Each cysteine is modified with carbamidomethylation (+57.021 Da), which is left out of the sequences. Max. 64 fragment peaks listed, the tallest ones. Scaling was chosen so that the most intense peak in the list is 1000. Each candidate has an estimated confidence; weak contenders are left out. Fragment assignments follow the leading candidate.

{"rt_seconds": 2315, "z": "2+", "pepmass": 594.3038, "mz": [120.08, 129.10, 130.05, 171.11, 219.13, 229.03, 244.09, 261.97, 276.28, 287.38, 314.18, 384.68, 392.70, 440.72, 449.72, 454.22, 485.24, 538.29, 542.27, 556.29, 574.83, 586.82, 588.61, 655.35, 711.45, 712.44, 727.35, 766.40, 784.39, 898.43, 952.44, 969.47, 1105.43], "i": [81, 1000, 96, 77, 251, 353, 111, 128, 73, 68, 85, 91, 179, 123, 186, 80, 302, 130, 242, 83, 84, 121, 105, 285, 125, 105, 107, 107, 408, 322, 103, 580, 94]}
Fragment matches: 219.13 y2 +LS; 314.18 b3 +KNA; 542.27 b7; 655.35 b8 +L; 784.39 b9 +E; 392.70 b9++; 898.43 b10 +N; 449.72 b10++; 969.47 b11 +A; 440.72 b10-H2O++; 952.44 b11-NH3; 171.11 int(GL); 244.09 int(EN)
Call: KNAGGGGLENALS
Estimated confidence: almost certain, 99%
Modifications: none | Molecular formula: C48H82N16O19 | Calculated mass: 1186.5942 Da | Intensity explained: 47% | Protein match: Immunity-related GTPase family Q protein (IRGQ, Q8WZA9) | Residues: 355-367 | Taxon: Homo sapiens | Precursor neutral mass: 1186.593 Da

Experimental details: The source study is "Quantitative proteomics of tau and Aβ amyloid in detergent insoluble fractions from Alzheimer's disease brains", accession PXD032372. The origin of the sample is Homo sapiens. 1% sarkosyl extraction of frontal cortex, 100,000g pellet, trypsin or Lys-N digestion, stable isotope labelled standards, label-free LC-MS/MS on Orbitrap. Recorded for this sample: material: frontal cortex; clinical group: Alzheimer's disease. The protease used was Lys-N. The peptide ions were fragmented by HCD; the mass spectrometer was Orbitrap Eclipse.